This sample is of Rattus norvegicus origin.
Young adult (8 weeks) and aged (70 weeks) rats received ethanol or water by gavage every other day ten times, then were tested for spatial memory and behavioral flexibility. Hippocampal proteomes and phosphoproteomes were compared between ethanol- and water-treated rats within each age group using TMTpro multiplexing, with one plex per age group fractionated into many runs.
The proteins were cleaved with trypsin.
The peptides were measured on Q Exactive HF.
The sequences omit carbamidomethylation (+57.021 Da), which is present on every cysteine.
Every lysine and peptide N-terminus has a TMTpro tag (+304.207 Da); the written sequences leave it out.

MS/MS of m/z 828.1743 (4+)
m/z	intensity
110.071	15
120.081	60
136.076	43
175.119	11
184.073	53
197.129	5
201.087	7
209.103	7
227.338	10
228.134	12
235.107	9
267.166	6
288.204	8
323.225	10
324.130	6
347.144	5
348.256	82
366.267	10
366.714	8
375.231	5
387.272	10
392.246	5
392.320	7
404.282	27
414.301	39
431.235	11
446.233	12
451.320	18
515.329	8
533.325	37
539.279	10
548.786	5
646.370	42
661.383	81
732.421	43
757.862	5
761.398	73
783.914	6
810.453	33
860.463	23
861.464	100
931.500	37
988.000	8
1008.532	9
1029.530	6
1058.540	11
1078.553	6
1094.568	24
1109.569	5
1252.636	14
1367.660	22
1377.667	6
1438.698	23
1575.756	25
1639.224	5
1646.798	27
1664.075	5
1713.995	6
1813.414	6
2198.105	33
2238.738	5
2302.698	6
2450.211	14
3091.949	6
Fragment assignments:
H immonium: 110.071
F immonium: 120.081
Y immonium: 136.076
y1: 175.119
internal-AE: 201.087
internal-AH: 209.103
internal-LN: 228.134
internal-FS: 235.107
y2: 288.204
internal-HAD: 324.130
y3: 387.272
b1: 404.282
y4: 515.329
b2: 533.325
y9-NH3++: 539.279
y5: 646.370
b3: 661.383
b4: 732.421
y6: 761.398
y7: 860.463
b5: 861.464
y8: 931.500
b6: 1008.532
b16++: 1029.530
y9: 1094.568
y11: 1252.636
y12: 1367.660
y13: 1438.698
y14: 1575.756
y15: 1646.798
b18-H2O: 2198.105
b20: 2450.211
Proposed peptide: VEQAEFSELNLVAHADGTYAVDMQVLR
Estimated confidence: 99%
Runners-up: none
Mass error: +0.3 ppm; Intensity explained: 68%; Bonds covered: 20 of 26; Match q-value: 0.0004; Protein: Synapsin-2 (Syn2, Q63537); Protein positions: 144-170; Precursor neutral mass: 3308.668 Da